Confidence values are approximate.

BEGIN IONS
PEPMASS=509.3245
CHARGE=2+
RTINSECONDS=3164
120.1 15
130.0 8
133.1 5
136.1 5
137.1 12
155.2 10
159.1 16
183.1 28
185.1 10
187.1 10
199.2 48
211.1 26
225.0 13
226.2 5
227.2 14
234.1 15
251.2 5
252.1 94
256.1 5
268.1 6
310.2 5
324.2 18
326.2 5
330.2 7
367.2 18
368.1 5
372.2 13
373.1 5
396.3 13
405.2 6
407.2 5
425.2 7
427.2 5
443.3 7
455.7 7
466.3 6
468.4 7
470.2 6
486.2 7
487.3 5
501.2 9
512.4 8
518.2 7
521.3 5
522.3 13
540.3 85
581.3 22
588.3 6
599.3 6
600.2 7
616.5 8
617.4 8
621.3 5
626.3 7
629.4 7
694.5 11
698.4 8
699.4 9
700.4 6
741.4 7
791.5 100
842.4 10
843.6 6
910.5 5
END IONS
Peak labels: 791.5 [y_7+]; 252.1 [y_2+]; 199.2 [a_2+]; 581.3 [y_5+]; 367.2 [y_3+]; 324.2 [b_3+]; 234.1 [y_2-H2O+]; 227.2 [b_2+]; 396.3 [y_7++]; 137.1 [y_1-H2O+]; 694.5 [y_6+]; 155.2 [y_1+]; 368.1 [y_3+ iso1]
Peptide matches:
- IIPLLTDPK[+8.0142], 0.99
Modifications: a heavy SILAC label on K9; Calculated mass: 1016.6361 Da; Precursor error: -1.7 ppm; Matched intensity: 44%; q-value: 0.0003; Protein's organism: Homo sapiens; Neutral mass: 1016.634 Da; Order not fixed by the main ion series: L5-T6

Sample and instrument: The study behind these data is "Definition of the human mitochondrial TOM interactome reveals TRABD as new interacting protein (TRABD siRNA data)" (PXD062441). Species: Homo sapiens. Experimental condition: strain: HEK293 Flp-In T-REx; material: whole cell lysate; medium: SILAC DMEM high glucose with 10% dialyzed FBS; time: 72 h after siRNA transfection; silac mix: TRABD siRNA versus non-targeting siRNA. Peptides were produced with trypsin as the protease. Instrument: Orbitrap Ascend, HCD. The fragment scans are low resolution (about ±0.5 m/z).